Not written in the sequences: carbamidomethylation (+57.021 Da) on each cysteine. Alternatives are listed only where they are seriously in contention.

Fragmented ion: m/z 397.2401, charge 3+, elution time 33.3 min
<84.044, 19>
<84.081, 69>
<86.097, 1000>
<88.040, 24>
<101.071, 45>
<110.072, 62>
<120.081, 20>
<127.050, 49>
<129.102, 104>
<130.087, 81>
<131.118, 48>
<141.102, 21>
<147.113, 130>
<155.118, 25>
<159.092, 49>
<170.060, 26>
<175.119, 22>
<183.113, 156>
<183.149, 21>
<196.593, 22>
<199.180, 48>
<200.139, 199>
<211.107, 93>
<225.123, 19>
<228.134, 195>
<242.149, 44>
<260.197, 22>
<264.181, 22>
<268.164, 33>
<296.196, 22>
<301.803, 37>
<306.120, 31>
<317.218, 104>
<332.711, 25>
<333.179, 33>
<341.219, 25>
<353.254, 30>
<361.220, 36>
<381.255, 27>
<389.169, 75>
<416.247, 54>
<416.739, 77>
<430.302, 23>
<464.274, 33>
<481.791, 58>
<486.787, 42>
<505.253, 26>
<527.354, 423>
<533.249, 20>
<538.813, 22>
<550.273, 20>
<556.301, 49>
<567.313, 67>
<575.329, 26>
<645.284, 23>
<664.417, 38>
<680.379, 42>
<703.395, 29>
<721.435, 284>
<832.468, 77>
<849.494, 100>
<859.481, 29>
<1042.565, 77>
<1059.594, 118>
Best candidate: LNLQGHPIGLK
Confidence: 99%
Calculated monoisotopic mass: 1188.6979 Da | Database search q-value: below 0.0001 | Protein match: Trafficking protein particle complex subunit (SMACR_07971, A0A8S8ZRA3) | Location: 75-85 | Protein's organism: Sordaria macrospora | Precursor neutral mass: 1188.698 Da
Explained peaks:
147.113 → y1
260.197 → y2
317.218 → y3
430.302 → y4
527.354 → y5
264.181 → y5++
664.417 → y6
332.711 → y6++
721.435 → y7
361.220 → y7++
849.494 → y8
481.791 → y9++
538.813 → y10++
228.134 → b2
341.219 → b3
129.102 → y1-H2O
130.087 → y1-NH3
832.468 → y8-NH3
416.739 → y8-NH3++
1059.594 → y10-NH3
211.107 → b2-NH3
200.139 → a2
242.149 → internal-LQ
268.164 → internal-PIG
84.044 → Q-NH3 immonium
84.081 → K-NH3 immonium
86.097 → L/I immonium
101.071 → Q immonium
110.072 → H immonium

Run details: Sample species: Sordaria macrospora. Experimental condition: strain: R19027 (wild type); genotype: wild type; genome: PRJNA391581; material: mycelium; time: 7 days; medium: BMM liquid medium; method: trypsin digestion, pH 8. The digestion used trypsin.